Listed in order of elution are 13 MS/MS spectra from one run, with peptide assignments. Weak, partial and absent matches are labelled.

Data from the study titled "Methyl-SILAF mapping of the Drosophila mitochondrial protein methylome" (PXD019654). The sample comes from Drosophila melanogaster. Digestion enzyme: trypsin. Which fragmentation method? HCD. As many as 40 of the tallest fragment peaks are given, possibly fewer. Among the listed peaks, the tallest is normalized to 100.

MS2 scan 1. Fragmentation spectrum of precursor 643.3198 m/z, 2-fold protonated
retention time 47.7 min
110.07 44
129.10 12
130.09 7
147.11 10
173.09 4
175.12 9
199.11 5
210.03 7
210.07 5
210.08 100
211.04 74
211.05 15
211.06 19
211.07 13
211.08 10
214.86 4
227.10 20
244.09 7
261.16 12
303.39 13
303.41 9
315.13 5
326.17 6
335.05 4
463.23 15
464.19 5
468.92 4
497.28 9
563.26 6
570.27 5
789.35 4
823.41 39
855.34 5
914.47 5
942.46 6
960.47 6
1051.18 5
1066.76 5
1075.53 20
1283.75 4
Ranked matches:
1. [Formyl]-TPVHPNDHVNK 80%
2. another sequence or form 20%
Labelled peaks: 110.07 imm. H | 129.10 y1-H2O | 130.09 y1-NH3 | 147.11 y1 | 199.11 a2 | 227.10 b2 | 261.16 y2 | 326.17 b3 | 463.23 b4 | 497.28 y4 | 563.26 internal PNDHV | 570.27 b10^2 | 789.35 b7 | 823.41 y7 | 942.46 y8-H2O | 960.47 y8

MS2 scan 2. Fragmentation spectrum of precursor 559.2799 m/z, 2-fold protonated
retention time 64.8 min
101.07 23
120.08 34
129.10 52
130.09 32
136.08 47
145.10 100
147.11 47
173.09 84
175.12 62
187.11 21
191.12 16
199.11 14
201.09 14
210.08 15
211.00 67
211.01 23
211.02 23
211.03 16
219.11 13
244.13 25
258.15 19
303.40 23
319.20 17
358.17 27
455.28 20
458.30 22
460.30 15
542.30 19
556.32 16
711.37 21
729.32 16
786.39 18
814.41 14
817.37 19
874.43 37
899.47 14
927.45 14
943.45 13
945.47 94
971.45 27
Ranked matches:
1. TAAYVNSIEK + a sodium ion in place of a proton (+21.982 Da) (site open) 40%
2. another sequence or form 60%
Labelled peaks: 129.10 y1-H2O | 130.09 y1-NH3 | 136.08 imm. Y | 145.10 a2 | 147.11 y1 | 173.09 b2 | 244.13 b3 | 711.37 y6 | 874.43 y7 | 927.45 y8-H2O | 943.45 a9 | 945.47 y8 | 971.45 b9

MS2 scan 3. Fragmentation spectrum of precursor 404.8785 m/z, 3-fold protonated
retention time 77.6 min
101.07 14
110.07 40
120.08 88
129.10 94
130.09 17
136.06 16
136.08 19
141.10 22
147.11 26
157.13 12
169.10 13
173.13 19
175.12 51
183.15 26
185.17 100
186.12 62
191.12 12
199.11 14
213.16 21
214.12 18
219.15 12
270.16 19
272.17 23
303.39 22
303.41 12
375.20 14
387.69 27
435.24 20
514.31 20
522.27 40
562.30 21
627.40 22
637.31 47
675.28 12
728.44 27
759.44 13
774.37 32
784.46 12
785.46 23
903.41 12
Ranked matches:
1. LVPEHW[Oxidation]YPR 75%
2. another sequence or form 25%
Labelled peaks: 110.07 imm. H | 136.08 imm. Y | 175.12 y1 | 185.17 a2 | 213.16 b2 | 272.17 y2 | 387.69 y5^2 | 435.24 y3 | 637.31 y4 | 774.37 y5 | 903.41 y6

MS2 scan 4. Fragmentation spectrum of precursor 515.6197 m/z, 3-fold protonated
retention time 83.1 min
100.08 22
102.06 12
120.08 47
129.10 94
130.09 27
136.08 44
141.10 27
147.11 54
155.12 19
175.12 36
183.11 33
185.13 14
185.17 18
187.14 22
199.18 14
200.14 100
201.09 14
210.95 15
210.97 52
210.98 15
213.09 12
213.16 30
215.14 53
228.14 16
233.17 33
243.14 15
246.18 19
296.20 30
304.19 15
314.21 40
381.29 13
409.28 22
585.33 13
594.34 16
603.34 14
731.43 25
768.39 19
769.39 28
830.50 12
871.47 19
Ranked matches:
1. NLETANAVKDEIVK via the M+1 peak 99%
Labelled peaks: 102.06 imm. E | 129.10 y1-H2O | 130.09 y1-NH3 | 147.11 y1 | 200.14 a2 | 228.14 b2 | 246.18 y2 | 585.33 y5-H2O | 594.34 y11^2 | 603.34 y5 | 731.43 y6 | 830.50 y7

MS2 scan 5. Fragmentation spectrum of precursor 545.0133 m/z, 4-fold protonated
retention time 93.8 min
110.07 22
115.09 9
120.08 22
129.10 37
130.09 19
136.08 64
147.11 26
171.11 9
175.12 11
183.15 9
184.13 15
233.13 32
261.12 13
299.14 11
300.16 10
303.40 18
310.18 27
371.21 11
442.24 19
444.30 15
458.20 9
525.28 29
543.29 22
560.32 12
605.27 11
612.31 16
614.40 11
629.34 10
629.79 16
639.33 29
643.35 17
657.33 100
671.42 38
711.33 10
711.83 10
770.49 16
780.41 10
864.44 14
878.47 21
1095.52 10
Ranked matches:
1. VRDATNPYYDEAHSFVYK via the M+2 peak 99%
Labelled peaks: 110.07 imm. H | 120.08 imm. F | 129.10 y1-H2O | 130.09 y1-NH3 | 136.08 imm. Y | 147.11 y1 | 233.13 internal PY-CO | 261.12 internal PY | 310.18 y2 | 371.21 b3 | 442.24 b4 | 525.28 b5-H2O | 543.29 b5 | 629.34 a6 | 629.79 y10^2 | 639.33 b6-H2O | 643.35 y5 | 657.33 b6 | 711.33 y11^2 | 711.83 y11^2 iso1 | 780.41 y6 | 1095.52 y9

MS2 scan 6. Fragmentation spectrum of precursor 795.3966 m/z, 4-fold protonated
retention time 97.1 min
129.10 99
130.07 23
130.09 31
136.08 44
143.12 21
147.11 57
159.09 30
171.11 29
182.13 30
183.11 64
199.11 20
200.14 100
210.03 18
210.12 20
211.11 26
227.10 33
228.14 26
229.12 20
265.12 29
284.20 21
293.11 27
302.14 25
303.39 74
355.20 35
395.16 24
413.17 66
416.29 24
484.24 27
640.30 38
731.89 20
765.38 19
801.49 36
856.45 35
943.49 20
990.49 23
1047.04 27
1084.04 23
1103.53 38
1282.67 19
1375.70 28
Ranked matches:
1. QVSDVEPEKWSSDVETSDGTSIKQEGVLK via the M+1 peak 90%
Labelled peaks: 129.10 y1-H2O | 130.09 y1-NH3 | 147.11 y1 | 159.09 imm. W | 200.14 a2 | 210.12 b2-H2O | 211.11 b2-NH3 | 228.14 b2 | 302.14 internal VSD | 355.20 internal PEK | 413.17 b4-NH3 | 416.29 y4 | 484.24 internal EPEK | 640.30 b6-H2O | 731.89 y14^2 | 801.49 y7 | 990.49 y19^2

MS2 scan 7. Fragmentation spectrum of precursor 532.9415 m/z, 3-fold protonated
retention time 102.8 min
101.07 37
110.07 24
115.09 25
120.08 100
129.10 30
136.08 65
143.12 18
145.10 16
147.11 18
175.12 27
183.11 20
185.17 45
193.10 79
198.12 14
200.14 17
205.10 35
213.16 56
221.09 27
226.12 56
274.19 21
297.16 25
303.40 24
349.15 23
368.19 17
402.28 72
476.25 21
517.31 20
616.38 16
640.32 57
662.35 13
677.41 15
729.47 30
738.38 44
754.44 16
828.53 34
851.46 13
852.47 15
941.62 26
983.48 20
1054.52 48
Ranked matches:
1. FGIPQAAIDSVNTNK + a sodium ion in place of a proton (+21.982 Da) (site open) 90%
Labelled peaks: 101.07 imm. Q | 120.08 imm. F | 129.10 y1-H2O | 147.11 y1 | 205.10 b2 | 297.16 internal PQA | 368.19 internal PQAA | 476.25 y4 | 640.32 y12^2 | 662.35 y6 | 983.48 y9 | 1054.52 y10

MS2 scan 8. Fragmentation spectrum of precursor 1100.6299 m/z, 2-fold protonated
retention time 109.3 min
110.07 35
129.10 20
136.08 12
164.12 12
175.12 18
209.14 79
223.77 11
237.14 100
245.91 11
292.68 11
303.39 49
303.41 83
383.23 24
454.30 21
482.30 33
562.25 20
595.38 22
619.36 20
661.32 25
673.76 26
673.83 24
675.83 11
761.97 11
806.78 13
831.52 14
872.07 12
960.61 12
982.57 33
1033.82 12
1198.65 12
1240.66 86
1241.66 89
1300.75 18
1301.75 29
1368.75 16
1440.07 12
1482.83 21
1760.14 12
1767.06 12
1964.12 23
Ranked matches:
1. HVPTLAVLKPGVVQ[Deamidated]VVENDGK 60%
2. another sequence or form 40%
Labelled peaks: 110.07 imm. H | 129.10 y1-H2O | 209.14 a2 | 237.14 b2 | 383.23 internal PTLA | 482.30 internal PTLAV | 562.25 y5 | 595.38 internal PTLAVL | 619.36 b6 | 661.32 y6 | 831.52 b8 | 982.57 y19^2 | 1241.66 y12 | 1482.83 y14 | 1964.12 y19

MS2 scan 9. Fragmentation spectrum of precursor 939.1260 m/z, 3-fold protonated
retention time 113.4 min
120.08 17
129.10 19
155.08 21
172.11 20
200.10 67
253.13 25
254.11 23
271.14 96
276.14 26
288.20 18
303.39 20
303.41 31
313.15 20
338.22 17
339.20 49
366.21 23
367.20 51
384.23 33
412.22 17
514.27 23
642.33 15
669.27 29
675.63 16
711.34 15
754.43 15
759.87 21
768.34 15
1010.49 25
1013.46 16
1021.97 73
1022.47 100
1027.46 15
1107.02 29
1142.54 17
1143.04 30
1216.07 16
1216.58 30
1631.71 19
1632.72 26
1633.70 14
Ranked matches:
1. QAAIFAGLPTNVC[Carbamidomethyl]C[Carbamidomethyl]TTVNKVC[Carbamidomethyl]SSGMK via the M+1 peak 90%
Labelled peaks: 120.08 imm. F | 129.10 y1-H2O | 172.11 a2 | 200.10 b2 | 253.13 b3-H2O | 254.11 b3-NH3 | 271.14 b3 | 276.14 internal FAG | 313.15 internal PTN | 339.20 internal AGLP | 366.21 b4-H2O | 367.20 b4-NH3 | 384.23 b4 | 412.22 internal PTNV | 514.27 b5-NH3 | 642.33 b7-NH3 | 669.27 y6 | 754.43 b8-H2O | 768.34 y7 | 1010.49 y9 | 1013.46 y18-NH3^2 | 1021.97 y18^2 | 1022.47 y18^2 iso1 | 1107.02 y20^2 | 1142.54 y21^2 | 1143.04 y21^2 iso1 | 1216.07 y22^2 | 1216.58 y22^2 iso1 | 1631.71 y14 | 1632.72 y14 iso1

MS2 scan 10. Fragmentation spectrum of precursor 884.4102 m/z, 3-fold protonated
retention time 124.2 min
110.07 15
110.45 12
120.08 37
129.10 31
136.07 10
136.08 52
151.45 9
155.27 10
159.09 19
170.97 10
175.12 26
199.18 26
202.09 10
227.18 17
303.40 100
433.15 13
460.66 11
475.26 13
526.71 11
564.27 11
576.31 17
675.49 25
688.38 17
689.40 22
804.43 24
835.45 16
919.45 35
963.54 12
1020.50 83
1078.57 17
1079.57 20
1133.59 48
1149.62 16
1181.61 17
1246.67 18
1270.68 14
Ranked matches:
1. FSYNEC[Carbamidomethyl]GLSC[Carbamidomethyl]NALLTDDITNSVR via the M+2 peak 85%
2. another sequence or form 15%
Labelled peaks: 120.08 imm. F | 136.08 imm. Y | 175.12 y1 | 199.18 internal LL-CO | 227.18 internal LL | 433.15 internal SC[Carbamidomethyl]NA | 475.26 y4 | 576.31 y5 | 689.40 y6 | 804.43 y7 | 919.45 y8 | 1020.50 y9 | 1133.59 y10 | 1246.67 y11

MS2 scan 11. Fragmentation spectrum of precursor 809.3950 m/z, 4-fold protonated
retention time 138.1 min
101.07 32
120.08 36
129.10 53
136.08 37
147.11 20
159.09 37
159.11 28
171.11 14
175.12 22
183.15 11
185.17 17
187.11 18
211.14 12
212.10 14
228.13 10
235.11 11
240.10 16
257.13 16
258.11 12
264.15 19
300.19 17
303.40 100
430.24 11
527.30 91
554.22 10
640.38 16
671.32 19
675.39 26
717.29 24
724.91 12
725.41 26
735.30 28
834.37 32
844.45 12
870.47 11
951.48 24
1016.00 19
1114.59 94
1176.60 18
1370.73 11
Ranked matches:
1. NPDASSYVQQLESEWEGAKPFTELPGPTR via the M+1 peak 90%
Labelled peaks: 101.07 imm. Q | 120.08 imm. F | 136.08 imm. Y | 159.09 imm. W | 175.12 y1 | 183.15 internal LP-CO | 211.14 internal LP | 212.10 b2 | 228.13 internal VQ | 240.10 internal EGA-H2O | 257.13 internal QQ | 258.11 internal EGA | 264.15 y5^2 | 430.24 y4 | 527.30 y5 | 554.22 b6-H2O | 640.38 y6 | 717.29 b7-H2O | 735.30 b7 | 834.37 b8 | 870.47 y8 | 951.48 y17^2 | 1016.00 y18^2 | 1114.59 y10

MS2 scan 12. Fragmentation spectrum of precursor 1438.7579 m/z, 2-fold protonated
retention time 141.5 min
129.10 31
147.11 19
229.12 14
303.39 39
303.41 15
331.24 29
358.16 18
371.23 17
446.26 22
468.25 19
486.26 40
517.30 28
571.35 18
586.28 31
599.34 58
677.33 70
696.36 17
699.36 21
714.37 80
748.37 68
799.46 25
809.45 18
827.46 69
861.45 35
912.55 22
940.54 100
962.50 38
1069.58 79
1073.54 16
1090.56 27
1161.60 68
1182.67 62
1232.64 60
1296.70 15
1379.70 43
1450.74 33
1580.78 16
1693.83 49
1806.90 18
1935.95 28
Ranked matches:
1. KLEDIDLIEINEAFAAQTLAC[Carbamidomethyl]ADALK via the M+1 peak 99%
Labelled peaks: 129.10 y1-H2O | 147.11 y1 | 229.12 internal DI | 331.24 y3 | 358.16 internal LED | 371.23 b3 | 446.26 y4 | 468.25 b4-H2O | 486.26 b4 | 517.30 y5 | 571.35 a5 | 599.34 b5 | 677.33 y6 | 696.36 b6-H2O | 714.37 b6 | 748.37 y7 | 799.46 a7 | 809.45 b7-H2O | 827.46 b7 | 861.45 y8 | 912.55 a8 | 940.54 b8 | 962.50 y9 | 1069.58 b9 | 1073.54 y10-NH3 | 1090.56 y10 | 1161.60 y11 | 1182.67 b10 | 1232.64 y12 | 1296.70 b11 | 1379.70 y13 | 1450.74 y14 | 1693.83 y16 | 1806.90 y17 | 1935.95 y18

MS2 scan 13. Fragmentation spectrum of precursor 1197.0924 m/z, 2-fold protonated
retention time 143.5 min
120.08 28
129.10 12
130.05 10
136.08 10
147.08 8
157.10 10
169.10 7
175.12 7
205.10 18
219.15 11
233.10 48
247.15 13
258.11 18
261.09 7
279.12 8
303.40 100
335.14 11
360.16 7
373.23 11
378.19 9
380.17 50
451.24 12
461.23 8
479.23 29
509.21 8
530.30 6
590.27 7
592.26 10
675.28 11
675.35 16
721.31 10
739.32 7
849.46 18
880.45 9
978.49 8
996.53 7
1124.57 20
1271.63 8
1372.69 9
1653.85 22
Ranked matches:
1. TMFVMEPAITFPFKFTDIEQ via the M+1 peak 90%
Labelled peaks: 120.08 imm. F | 130.05 y1-NH3 | 147.08 y1 | 169.10 internal PA | 205.10 a2 | 219.15 internal FV-CO | 233.10 b2 | 247.15 internal FV | 258.11 y2-H2O | 261.09 internal ME | 279.12 internal MF | 360.16 internal VME | 373.23 internal PFK | 378.19 internal MFV | 380.17 b3 | 451.24 a4 | 461.23 b4-H2O | 479.23 b4 | 530.30 internal PAITF | 592.26 b5-H2O | 721.31 b6-H2O | 739.32 b6 | 880.45 y7 | 1124.57 y9 | 1271.63 y10 | 1372.69 y11 | 1653.85 y14